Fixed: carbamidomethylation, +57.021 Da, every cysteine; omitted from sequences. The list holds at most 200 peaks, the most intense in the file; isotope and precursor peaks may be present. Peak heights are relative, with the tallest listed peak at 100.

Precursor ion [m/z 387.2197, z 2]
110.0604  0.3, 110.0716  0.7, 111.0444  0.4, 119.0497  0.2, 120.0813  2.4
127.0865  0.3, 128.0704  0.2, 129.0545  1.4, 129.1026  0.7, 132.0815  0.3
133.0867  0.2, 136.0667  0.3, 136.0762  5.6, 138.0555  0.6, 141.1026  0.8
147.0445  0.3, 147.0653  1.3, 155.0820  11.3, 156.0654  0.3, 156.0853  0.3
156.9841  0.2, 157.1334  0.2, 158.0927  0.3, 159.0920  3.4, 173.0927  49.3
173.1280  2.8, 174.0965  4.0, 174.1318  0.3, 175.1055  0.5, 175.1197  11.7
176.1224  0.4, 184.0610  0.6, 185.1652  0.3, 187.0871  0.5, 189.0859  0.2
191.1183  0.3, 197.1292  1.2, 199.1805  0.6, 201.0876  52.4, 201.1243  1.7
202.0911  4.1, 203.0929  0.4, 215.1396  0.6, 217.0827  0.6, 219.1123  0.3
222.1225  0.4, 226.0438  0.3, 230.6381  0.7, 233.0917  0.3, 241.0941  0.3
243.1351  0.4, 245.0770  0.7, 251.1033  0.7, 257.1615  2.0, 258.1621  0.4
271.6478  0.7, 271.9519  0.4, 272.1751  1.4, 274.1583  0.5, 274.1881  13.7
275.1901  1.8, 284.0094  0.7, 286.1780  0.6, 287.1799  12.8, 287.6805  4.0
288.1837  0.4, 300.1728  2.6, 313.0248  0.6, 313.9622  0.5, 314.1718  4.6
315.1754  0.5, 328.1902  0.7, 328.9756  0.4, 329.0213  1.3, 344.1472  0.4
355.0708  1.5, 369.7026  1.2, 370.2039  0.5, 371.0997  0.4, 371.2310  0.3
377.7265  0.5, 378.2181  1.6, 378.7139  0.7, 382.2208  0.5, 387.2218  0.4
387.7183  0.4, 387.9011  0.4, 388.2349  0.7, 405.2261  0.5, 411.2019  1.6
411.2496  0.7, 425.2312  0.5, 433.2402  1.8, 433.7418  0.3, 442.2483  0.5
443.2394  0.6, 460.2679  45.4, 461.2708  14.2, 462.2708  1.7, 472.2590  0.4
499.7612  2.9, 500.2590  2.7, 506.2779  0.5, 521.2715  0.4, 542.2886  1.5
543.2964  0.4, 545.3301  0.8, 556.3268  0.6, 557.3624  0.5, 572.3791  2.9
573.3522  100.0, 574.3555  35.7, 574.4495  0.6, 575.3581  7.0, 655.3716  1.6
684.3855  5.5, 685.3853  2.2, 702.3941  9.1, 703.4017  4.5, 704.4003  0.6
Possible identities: {"AELWVR": "high"}
PTMs: none; Calculated mass: 772.4232 Da; Mass error: +2.2 ppm; Matched intensity: 84%; Bond coverage: 5 of 5; Measured neutral mass: 772.425 Da; Residues the ladder does not order: none
Assignments: y1-17 (158.0927); imm(W) (159.0920); a2 (173.0927); a2 13C (174.0965); y1 (175.1197); y1 13C (176.1224); b2 (201.0876); b2 13C (202.0911); b2 13C2 (203.0929); int(EL-28) (215.1396); int(EL) (243.1351); y2-17 (257.1615); y2-17 13C (258.1621); int(LW-28) (272.1751); y2 (274.1881); y2 13C (275.1901); a3 (286.1780); y4^2+ (287.1799); y4^2+ 13C (287.6805); y4^2+ 13C2 (288.1837); int(LW) (300.1728); b3 (314.1718); b3 13C (315.1754); prec-18^2+ (378.2181); prec^2+ (387.2218); y3-17 (443.2394); y3 (460.2679); y3 13C (461.2708); y3 13C2 (462.2708); y4-17 (556.3268); y4 (573.3522); y4 13C (574.3555); y4 13C2 (575.3581); y5-18 (684.3855); y5-18 13C (685.3853); y5 (702.3941); y5 13C (703.4017); y5 13C2 (704.4003)

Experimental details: The sample was sourced from Homo sapiens. Proteolysis was carried out with trypsin. MS2 fragmentation method: HCD.